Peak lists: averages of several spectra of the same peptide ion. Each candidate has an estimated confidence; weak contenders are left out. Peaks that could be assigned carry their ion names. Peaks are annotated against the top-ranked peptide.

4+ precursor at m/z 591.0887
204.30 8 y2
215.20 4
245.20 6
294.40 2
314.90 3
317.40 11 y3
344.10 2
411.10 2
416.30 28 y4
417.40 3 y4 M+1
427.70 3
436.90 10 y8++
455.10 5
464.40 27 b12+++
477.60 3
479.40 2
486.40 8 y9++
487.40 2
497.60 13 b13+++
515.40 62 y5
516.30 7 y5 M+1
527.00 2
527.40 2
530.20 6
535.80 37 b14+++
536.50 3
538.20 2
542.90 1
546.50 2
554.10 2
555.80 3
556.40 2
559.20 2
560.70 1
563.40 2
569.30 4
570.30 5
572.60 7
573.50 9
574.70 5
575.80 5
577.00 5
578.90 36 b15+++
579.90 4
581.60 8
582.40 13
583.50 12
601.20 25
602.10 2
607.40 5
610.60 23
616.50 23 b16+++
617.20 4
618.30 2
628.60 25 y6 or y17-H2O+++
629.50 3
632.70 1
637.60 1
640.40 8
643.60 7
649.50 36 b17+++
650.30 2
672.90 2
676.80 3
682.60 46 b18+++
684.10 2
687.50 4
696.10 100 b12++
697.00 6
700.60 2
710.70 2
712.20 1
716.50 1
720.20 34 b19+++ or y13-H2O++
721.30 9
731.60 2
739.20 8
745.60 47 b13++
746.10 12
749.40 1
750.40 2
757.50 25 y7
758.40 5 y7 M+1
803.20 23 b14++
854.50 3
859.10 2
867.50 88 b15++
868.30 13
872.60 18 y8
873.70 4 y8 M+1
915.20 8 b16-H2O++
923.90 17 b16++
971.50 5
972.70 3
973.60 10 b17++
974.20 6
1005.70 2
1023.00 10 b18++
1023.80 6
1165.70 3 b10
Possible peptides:
#1 IFVTHGIHFLPQVDEIVVLGK [0.99]
Mods: none; Molecular formula: C113H177N27O28; Bond coverage: 9 of 20; Protein match: ATP-binding cassette sub-family C member 2 (Abcc2, Q63120); Taxon: Rattus norvegicus

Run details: The sample is from Rattus norvegicus. The technique used to fragment the peptides was CID. MS2 resolution: low (0.5 m/z tolerance).